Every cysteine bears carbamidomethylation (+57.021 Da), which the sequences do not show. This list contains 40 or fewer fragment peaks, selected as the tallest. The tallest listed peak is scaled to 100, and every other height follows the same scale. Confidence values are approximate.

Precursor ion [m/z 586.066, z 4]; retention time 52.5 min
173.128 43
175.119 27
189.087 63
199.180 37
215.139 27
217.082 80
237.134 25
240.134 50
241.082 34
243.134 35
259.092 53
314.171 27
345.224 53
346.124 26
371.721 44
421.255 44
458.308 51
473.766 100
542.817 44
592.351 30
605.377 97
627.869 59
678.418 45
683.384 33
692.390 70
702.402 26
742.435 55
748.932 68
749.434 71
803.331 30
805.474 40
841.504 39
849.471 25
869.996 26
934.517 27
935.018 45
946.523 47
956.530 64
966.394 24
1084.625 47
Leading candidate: GSLSEEELLEAVKDVHFIGLR
Certainty: 0.99
Other contenders: n/a
Calculated mass: 2340.2325 Da | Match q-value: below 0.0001 | Protein match: D-3-phosphoglycerate dehydrogenase (serA, B6EKP8) | Location: 40-60 | Precursor neutral mass: 2340.235 Da | Order not fixed by the main ion series: G1-E5, G19-L20
Ions assigned: y1 175.119, internal SE-CO 189.087, internal EL-CO 215.139, internal SE 217.082, internal VH 237.134, b3-H2O 240.134, internal EE-H2O 241.082, internal EL 243.134, internal EE 259.092, internal LEA 314.171, y3 345.224, internal SEE 346.124, y6++ 371.721, y7++ 421.255, y4 458.308, y9++ 542.817, y10++ 592.351, y5 605.377, y11++ 627.869, y12-H2O++ 683.384, y12++ 692.390, y6 742.435, y13++ 748.932, y13++ isotope 749.434, y14++ 805.474, y7 841.504, y15++ 869.996, y16++ 934.517, y16++ isotope 935.018, y8 956.530, y9 1084.625

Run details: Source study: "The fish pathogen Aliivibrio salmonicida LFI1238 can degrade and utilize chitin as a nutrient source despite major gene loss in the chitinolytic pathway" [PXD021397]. The sample was prepared from Aliivibrio salmonicida LFI1238. The study tests whether the fish pathogen Aliivibrio salmonicida LFI1238 can degrade and use chitin despite gene decay in its chitinolytic pathway. Proteomics was done on cultures grown on beta-chitin as the sole carbon source, split into supernatant, cell pellet and substrate-bound fractions, to detect the chitinase and lytic polysaccharide monooxygenases. Recorded for this sample: strain: LFI1238; medium: minimal medium with 1% beta-chitin as sole carbon source; time: mid-exponential phase. The digestion used trypsin. Which instrument and fragmentation? Q Exactive and HCD.